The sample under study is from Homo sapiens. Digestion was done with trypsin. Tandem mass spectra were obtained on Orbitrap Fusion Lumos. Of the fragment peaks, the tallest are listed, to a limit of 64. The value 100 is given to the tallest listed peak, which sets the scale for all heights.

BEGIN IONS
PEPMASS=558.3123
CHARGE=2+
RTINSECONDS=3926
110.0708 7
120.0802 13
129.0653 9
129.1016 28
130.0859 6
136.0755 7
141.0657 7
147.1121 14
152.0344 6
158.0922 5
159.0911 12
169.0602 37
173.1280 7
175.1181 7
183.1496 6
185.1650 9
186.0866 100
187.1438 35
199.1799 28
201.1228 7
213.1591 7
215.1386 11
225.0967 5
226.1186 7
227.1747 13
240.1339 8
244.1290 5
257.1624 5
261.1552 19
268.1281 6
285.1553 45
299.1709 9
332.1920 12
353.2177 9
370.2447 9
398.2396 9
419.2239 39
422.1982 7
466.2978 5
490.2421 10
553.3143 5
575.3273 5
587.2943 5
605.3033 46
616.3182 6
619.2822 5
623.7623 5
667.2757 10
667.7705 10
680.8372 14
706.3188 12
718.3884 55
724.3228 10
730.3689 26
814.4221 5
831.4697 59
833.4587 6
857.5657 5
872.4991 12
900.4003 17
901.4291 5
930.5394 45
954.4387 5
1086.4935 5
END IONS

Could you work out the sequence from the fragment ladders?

From precursor m/z 558.3123 and charge 2+, the neutral mass comes to 1114.610 Da.

y ions, from the C-terminus, starting at water plus a proton (19.018):
y1 147.1121: +128.0943 = K
y2 261.1552: +114.0431 = N
y3 332.1920: +71.0368 = A
y4 419.2239: +87.0319 = S
y5 605.3033: +186.0794 = W
y6 718.3884: +113.0851 = L/I
y7 831.4697: +113.0813 = L/I
y8 930.5394: +99.0697 = V
Final y -> MH+: 185.08 = a mass that would fit A + N, or G + Q

b series from the N-terminal end, starting value H+ (1.007):
b2 186.0866: +185.0793 = a mass that would fit A + N, or G + Q
b3 285.1553: +99.0687 = V
b4 398.2396: +113.0843 = L/I

These singly charged ions give only part of the sequence: [185.0793]VLLWSANK. Mass does not tell L from I, so L stands for either.

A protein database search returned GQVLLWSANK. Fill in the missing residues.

185.0793 Da is GQ, whose residues add up to 185.080.
Calculated mass 1114.613 Da; observed 1114.610 Da.

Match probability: 99%
Fragment annotation:
m/z 129.1016: y1-18
m/z 130.0859: y1-17
m/z 147.1121: y1
m/z 158.0922: a2
m/z 159.0911: Imm-W
m/z 169.0602: b2-17
m/z 185.1650: int VL-28
m/z 186.0866: b2
m/z 199.1799: int LL-28
m/z 213.1591: int VL
m/z 227.1747: int LL
m/z 244.1290: y2-17
m/z 257.1624: a3
m/z 261.1552: y2
m/z 268.1281: b3-17
m/z 285.1553: b3
m/z 332.1920: y3
m/z 370.2447: a4
m/z 398.2396: b4
m/z 419.2239: y4
m/z 587.2943: y5-18
m/z 605.3033: y5
m/z 718.3884: y6
m/z 831.4697: y7
m/z 930.5394: y8